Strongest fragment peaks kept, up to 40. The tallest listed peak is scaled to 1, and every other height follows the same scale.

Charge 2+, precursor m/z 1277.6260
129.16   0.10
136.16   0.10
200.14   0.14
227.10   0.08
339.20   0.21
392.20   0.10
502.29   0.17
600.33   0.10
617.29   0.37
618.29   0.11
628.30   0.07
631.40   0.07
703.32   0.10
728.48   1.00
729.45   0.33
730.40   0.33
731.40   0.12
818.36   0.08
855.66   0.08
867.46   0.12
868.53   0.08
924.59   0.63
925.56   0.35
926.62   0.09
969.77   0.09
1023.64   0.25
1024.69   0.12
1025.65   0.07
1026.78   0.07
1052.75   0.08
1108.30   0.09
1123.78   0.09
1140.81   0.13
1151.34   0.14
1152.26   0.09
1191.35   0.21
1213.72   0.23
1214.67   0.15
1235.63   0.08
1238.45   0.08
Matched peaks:
m/z 129.16: y1-H2O
m/z 136.16: imm Y
m/z 339.20: b3
m/z 502.29: b4
m/z 600.33: b5-NH3
m/z 617.29: b5
m/z 618.29: b5 iso1
m/z 631.40: y5
m/z 728.48: y6
m/z 729.45: y6 iso1
m/z 730.40: b6
m/z 731.40: b6 iso1
m/z 855.66: y15++
m/z 924.59: y8
m/z 925.56: y8 iso1
m/z 969.77: y17++
m/z 1023.64: y9
m/z 1024.69: y9 iso1
Best candidate: [Gln->pyro-Glu]-QNLYDLDEDDDIVVPVPPKQMK
Conf.: good
Theoretical neutral mass: 2553.2309 Da
Precursor error: +2.6 ppm
Bonds covered: 9 of 21
Species: Mus musculus
Measured neutral mass: 2553.237 Da

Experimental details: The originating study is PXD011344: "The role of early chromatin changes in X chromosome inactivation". This sample is of Mus musculus origin. Conditions of this sample: strain: TX1072 female embryonic stem cell line or derived clone; material: embryonic stem cell nuclear extract; extract: anti-FLAG immunoprecipitation, on-bead digest. The sample was digested using trypsin. Instrument and fragmentation method: Orbitrap Fusion, HCD. Low-resolution MS/MS; allow 0.5 m/z on fragment masses.